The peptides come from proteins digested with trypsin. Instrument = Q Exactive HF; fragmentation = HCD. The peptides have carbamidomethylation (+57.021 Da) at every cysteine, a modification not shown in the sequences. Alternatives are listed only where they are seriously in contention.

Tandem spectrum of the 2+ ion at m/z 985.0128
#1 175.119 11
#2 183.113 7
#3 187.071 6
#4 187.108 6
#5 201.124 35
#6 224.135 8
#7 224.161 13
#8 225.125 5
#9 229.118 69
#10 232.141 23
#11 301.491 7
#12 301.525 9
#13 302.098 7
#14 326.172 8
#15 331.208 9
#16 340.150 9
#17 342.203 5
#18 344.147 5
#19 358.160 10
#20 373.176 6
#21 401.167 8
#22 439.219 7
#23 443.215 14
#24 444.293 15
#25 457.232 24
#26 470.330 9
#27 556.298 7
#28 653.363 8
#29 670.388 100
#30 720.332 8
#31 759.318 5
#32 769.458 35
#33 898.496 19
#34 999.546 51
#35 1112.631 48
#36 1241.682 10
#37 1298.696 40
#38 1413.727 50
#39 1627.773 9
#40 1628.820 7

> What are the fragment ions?
mz,ion
175.12,y1
232.14,y2
331.21,y3
444.29,y4
670.39,y6
769.46,y7
898.50,y8
999.55,y9
1112.63,y10
1241.68,y11
1298.70,y12
1413.73,y13
229.12,b2
342.20,b3
457.23,b4
556.30,b5
653.36,y6-NH3
439.22,b4-H2O
201.12,a2
187.07,internal GE
302.10,internal DGE
326.17,internal EVP
340.15,internal ELD-H2O
358.16,internal ELD
401.17,internal VDGE
443.22,internal LDVD

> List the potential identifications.
VELDVDGELTEVPELVGR (0.99)

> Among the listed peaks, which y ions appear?
y1, y2, y3, y4, y6, y7, y8, y9, y10, y11, y12 and y13.

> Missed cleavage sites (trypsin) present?
No.

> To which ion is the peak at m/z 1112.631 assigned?
m/z 1112.631 is due to y10, that is, the last 10 residues (LTEVPELVGR), charge 1+.

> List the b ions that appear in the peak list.
b2, b3, b4 and b5.